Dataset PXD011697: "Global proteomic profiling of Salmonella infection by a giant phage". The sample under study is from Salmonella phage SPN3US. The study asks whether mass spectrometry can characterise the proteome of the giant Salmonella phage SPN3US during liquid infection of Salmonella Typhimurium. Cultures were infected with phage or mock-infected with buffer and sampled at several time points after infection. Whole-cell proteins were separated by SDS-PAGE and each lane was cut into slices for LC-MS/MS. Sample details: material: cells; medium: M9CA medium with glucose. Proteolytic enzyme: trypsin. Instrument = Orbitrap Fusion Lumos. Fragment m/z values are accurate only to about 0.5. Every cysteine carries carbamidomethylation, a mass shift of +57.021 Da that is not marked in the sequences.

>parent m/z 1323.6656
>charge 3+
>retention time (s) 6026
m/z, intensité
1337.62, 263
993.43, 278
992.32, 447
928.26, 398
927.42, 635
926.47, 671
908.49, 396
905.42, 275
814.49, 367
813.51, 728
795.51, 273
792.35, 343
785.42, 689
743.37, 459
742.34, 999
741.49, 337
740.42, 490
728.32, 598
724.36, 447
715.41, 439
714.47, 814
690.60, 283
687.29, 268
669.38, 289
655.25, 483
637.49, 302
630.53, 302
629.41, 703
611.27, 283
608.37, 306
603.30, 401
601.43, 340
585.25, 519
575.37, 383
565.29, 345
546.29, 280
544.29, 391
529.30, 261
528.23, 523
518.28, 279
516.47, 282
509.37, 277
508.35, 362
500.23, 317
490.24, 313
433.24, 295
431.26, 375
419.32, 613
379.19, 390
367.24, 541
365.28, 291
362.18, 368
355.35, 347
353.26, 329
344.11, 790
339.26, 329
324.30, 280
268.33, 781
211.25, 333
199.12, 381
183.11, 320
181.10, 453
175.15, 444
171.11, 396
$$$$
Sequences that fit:
* ALPTYGPLLPAVVTSANPQEATAALADGTSVSLHM[Oxidation]EGM[Oxidation]R (highly likely)
Modified residues: oxidation on M35 and oxidation on M38 | Elemental formula: C171H278N46O58S2 | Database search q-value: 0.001 | Neutral mass: 3967.975 Da
Interpreted peaks:
m/z 175.15: y1
m/z 379.19: y3
m/z 508.35: y4
m/z 655.25: y5
m/z 792.35: y6
m/z 905.42: y7
m/z 992.32: y8
m/z 546.29: b5
m/z 603.30: b6
m/z 813.51: b8
m/z 365.28: b4-H2O
m/z 528.23: b5-H2O
m/z 585.25: b6-H2O
m/z 795.51: b8-H2O
m/z 908.49: b9-H2O
m/z 518.28: a5
m/z 926.47: b9 or y27^3
m/z 814.49: b8 iso1
m/z 993.43: y8 iso1